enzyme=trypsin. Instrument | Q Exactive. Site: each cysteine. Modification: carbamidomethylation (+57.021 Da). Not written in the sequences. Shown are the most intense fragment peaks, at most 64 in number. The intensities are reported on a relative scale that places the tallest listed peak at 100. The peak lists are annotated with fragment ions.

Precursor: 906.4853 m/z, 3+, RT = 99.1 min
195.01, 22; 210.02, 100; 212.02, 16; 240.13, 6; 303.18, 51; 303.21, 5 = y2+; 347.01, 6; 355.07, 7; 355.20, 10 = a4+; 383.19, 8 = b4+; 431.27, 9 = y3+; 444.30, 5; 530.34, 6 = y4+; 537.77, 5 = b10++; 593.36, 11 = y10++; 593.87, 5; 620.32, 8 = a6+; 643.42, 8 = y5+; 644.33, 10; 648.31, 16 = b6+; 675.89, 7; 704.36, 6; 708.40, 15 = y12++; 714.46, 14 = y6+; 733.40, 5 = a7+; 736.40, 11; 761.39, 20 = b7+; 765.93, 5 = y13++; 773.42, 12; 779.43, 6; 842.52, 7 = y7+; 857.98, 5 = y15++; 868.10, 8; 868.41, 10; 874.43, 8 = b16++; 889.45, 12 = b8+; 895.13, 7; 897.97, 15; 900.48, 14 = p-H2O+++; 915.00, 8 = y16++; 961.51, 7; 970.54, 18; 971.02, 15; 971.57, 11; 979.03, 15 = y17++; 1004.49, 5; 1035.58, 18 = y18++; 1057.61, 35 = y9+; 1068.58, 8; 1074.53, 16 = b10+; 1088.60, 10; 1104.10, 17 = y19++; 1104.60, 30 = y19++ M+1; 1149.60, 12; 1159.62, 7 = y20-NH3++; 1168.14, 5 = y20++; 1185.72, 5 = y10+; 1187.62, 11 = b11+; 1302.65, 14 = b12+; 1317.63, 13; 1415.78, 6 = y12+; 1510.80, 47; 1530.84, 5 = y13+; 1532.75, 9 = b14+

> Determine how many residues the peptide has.
It contains 24 residues.

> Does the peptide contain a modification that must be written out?
Modified: yes (cyclisation to pyroglutamate on the N-terminus).

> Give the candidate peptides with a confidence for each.
* [Gln->pyro-Glu]-QASIQHIQNAIDTEKSQQALVQKR 99%